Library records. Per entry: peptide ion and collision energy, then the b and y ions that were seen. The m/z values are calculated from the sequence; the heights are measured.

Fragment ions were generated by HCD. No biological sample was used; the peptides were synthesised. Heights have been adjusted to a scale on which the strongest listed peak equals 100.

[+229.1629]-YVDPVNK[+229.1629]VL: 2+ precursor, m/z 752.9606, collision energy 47
393.234=100 b1
607.329=78 b3
231.170=38 y2
492.302=22 b2
898.592=10 y6
588.428=9 y3
702.471=9 y4
704.382=5 b4
803.450=3 b5
917.493=3 b6
801.540=2 y5
637.879=1 b7++

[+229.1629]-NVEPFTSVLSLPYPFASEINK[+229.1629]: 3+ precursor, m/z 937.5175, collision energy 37
572.324=100 b3
1394.752=54 y10
1134.636=49 y8
376.276=43 y1
490.319=36 y2
1004.525=34 b7
603.403=28 y3
816.445=27 b5
819.477=27 y5
890.514=26 y6
917.493=19 b6
567.821=16 y8++
1103.593=15 b8
443.282=14 b2
732.445=14 y4
1216.677=10 b9
1303.710=10 b10
1037.583=9 y7
344.213=7 b1
1297.699=7 y9

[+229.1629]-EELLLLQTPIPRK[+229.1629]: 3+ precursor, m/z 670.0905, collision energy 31
827.508=100 b5
940.614=71 y6
714.424=64 b4
761.008=55 y11++
825.529=55 y12++
839.566=52 y5
704.466=47 y10++
488.255=41 b2
1068.673=41 y7
647.924=38 y9++
359.213=36 b1
601.339=36 b3
420.287=33 y5++
591.382=33 y8++
534.840=22 y7++
1169.698=19 b8
1181.757=18 y8
376.276=16 y1
629.430=14 y3
816.998=14 b12++
315.218=12 y3++
1294.841=10 y9
1379.835=5 b10
742.514=3 y4

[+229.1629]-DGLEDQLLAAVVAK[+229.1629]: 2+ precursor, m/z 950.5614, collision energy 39
759.372=100 b5
447.313=78 y2
376.276=71 y1
887.431=66 b6
546.381=54 y3
345.197=50 b1
1000.515=50 b7
644.345=36 b4
515.303=33 b3
787.524=33 y6
1113.599=31 b8
402.219=30 b2
645.450=30 y4
716.487=30 y5
1184.636=25 b9
900.608=23 y7
1255.673=19 b10
1354.742=11 b11
1141.751=10 y9
1013.692=7 y8
1453.810=4 b12
1385.820=2 y11
1524.847=2 b13
1555.926=2 y13

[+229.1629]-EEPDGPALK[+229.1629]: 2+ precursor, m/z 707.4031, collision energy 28
700.335=100 b4
714.471=100 y5
488.255=71 b2
926.551=33 y7
376.276=25 y1
359.213=22 b1
657.450=9 y4
489.360=8 y2
757.357=7 b5
1038.531=7 b8
1055.593=7 y8
463.779=3 y7++
925.446=3 b7
528.300=2 y8++
829.498=1 y6

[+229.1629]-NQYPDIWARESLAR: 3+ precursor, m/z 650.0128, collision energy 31
551.312=100 y9++
847.415=53 b5
175.119=16 y1
635.335=16 b3
887.460=16 b13++
472.272=11 b2
851.941=11 b12++
960.499=5 b6

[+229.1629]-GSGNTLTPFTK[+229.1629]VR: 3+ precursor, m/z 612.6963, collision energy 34
646.336=100 b5
488.811=91 y6++
976.614=68 y6
175.119=49 y1
759.420=40 b6
545.288=39 b4
860.468=28 b7
539.335=27 y7++
831.485=27 b12++
431.245=17 b3
1077.662=15 y7
781.951=13 b11++
287.192=8 b1
595.877=7 y8++
703.422=7 y10++
731.933=7 y11++
879.561=7 y5
374.224=6 b2
775.449=6 y12++
274.187=4 y2
316.226=3 y3++
366.750=3 y4++
631.445=3 y3
1190.746=3 y8

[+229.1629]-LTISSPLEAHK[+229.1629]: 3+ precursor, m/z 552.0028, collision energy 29
513.335=100 y2
731.450=77 b5
376.276=69 y1
713.414=66 y4
257.171=64 y2++
292.690=57 y3++
584.372=50 y3
462.279=45 y6++
357.211=36 y4++
941.587=22 b7
1141.667=21 b9
1070.630=20 b8
644.418=19 b4
639.866=15 b10++
557.386=13 b3
656.377=8 y10++
444.302=7 b2
505.795=7 y7++
826.498=7 y5
923.551=7 y6
549.311=6 y8++
343.254=5 b1
605.853=2 y9++

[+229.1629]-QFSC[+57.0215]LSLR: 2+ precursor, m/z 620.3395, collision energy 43
175.119=100 y1
358.229=59 b1
752.360=29 b4
592.329=27 b3
505.297=26 b2
288.203=12 y2
882.450=12 y7
375.235=10 y3
865.444=10 b5
735.382=9 y6
488.319=7 y4
952.476=7 b6
648.350=4 y5